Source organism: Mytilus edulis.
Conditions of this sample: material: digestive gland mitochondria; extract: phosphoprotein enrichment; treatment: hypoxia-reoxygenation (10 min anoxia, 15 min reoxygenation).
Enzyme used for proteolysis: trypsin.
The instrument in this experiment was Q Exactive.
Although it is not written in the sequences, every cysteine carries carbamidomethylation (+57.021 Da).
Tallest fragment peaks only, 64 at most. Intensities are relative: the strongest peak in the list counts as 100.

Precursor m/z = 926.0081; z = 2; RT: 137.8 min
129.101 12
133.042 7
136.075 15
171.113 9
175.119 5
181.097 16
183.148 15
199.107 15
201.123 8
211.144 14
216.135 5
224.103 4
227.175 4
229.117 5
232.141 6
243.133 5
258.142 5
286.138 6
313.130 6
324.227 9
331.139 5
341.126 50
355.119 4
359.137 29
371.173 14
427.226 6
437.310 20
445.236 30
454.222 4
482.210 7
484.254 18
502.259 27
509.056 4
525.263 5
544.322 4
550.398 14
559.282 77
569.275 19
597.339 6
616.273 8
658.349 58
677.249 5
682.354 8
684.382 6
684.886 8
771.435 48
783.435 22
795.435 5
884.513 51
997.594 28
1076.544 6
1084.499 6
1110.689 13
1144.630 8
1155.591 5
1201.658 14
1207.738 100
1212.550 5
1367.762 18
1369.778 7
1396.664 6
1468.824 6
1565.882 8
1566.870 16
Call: DGLPTCPIILIVGGPGSGK [0.99]
Molecular formula: C82H139N21O25S
Error: +2.4 ppm
Share of listed intensity explained: 81%
Protein: Adk (MEDL_29459, A0A8S3S612)
Location: 417-435
Species: Mytilus edulis
Residues whose order the peaks leave open: D1-L3, P15-K19
Peaks accounted for: 445.24 y5 | 502.26 y6 | 559.28 y7 | 658.35 y8 | 771.44 y9 | 884.51 y10 | 997.59 y11 | 1110.69 y12 | 1207.74 y13 | 1367.76 y14 | 684.38 y14^2 | 1468.82 y15 | 1565.88 y16 | 783.44 y16^2 | 286.14 b3 | 129.10 y1-H2O | 427.23 y5-H2O | 484.25 y6-H2O | 258.14 a3 | 171.11 int(GL) | 181.10 int(PT-H2O) | 183.15 int(LP-CO) | 199.11 int(PT) | 211.14 int(LP) | 227.18 int(II) | 324.23 int(PII) | 341.13 int(PTC-H2O) | 359.14 int(PTC) | 371.17 int(CPI) | 437.31 int(PIIL) | 550.40 int(PIILI) | 569.28 int(PTCPI) | 682.35 int(PTCPII) | 133.04 imm(C(cam)) | 684.89 y14^2+i